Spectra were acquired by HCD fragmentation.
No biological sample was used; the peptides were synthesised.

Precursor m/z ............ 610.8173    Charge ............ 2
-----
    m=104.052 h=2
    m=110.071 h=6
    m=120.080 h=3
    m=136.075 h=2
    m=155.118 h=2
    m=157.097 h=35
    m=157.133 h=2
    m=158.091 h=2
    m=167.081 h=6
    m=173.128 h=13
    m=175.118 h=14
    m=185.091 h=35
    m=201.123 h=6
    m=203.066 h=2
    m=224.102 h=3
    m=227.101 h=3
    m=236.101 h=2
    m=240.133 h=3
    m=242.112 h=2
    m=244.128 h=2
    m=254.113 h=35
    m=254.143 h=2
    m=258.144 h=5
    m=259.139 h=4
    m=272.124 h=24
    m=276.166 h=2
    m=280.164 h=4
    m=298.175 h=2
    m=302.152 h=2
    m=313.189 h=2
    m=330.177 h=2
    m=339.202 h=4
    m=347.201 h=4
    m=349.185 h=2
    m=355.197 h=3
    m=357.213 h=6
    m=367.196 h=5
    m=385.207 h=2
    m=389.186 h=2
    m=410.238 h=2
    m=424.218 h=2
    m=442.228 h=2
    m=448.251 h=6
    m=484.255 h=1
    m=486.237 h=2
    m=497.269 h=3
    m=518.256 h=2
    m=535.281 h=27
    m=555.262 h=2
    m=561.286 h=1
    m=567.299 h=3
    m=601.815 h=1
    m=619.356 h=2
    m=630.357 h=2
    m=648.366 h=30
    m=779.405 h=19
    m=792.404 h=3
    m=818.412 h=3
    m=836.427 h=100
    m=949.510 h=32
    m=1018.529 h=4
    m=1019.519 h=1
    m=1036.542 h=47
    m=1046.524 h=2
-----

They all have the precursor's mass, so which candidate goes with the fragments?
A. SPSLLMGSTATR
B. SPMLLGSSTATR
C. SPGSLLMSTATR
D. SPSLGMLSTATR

D

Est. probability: 99%
Peak labels:
175.118: y1
276.166: y2
347.201: y3
448.251: y4
535.281: y5
648.366: y6
779.405: y7
836.427: y8
949.510: y9
1036.542: y10
567.299: y11++
185.091: b2
272.124: b3
385.207: b4
442.228: b5
1046.524: b11
158.091: y1-NH3
259.139: y2-NH3
330.177: y3-NH3
518.256: y5-NH3
630.357: y6-H2O
818.412: y8-H2O
1018.529: y10-H2O
1019.519: y10-NH3
167.081: b2-H2O
254.113: b3-H2O
367.196: b4-H2O
424.218: b5-H2O
555.262: b6-H2O
157.097: a2
244.128: a3
357.213: a4
601.815: prec-H2O++
173.128: internal SL-CO
201.123: internal SL
240.133: internal SLG-H2O
258.144: internal SLG
280.164: internal PSL-H2O
298.175: internal PSL
302.152: internal LGM
355.197: internal PSLG
389.186: internal SLGM
486.237: internal PSLGM
104.052: imm M